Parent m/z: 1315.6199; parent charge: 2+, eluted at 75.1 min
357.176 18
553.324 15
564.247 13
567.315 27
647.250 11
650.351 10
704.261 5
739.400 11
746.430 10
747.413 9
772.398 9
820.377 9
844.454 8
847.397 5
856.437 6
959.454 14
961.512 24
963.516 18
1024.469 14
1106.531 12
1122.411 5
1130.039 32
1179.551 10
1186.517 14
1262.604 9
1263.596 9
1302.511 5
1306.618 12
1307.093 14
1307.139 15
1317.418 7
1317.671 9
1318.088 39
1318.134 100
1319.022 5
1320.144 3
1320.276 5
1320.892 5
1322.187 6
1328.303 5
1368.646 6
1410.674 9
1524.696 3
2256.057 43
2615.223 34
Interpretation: VSSTPLTASDFDFGEDQSNMQIIK
Match probability: 90%
Mods: none
Elemental formula: C113H176N28O42S
Calculated mass: 2629.2218 Da
Intensity explained: 34%
Protein: Protein involved in gliding motility SprD (SAMN05444388_108159, A0A1M5RII7)
Species: Flavobacterium johnsoniae
Observed mass: 2629.225 Da
Residues whose order the peaks leave open: V1-T4, P5-S9, D12-F13, G14-D16, Q17-S18, N19-K24
Marked peaks:
357.176 b4-H2O+
567.315 b6-H2O+
739.400 b8-H2O+
746.430 y6+
844.454 b9+
959.454 b10+
961.512 y8+
1106.531 b11+
1262.604 y11+
1263.596 y11+ isotope
1306.618 p-H2O++
1307.093 p-NH3++
1368.646 b13+
1524.696 y13+
2256.057 y20+

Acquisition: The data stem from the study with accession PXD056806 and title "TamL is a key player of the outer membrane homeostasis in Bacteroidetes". Taxonomy: Flavobacterium johnsoniae. Experimental condition: medium: CYE medium. The protein sample was treated with trypsin for digestion. Instrument = timsTOF Pro.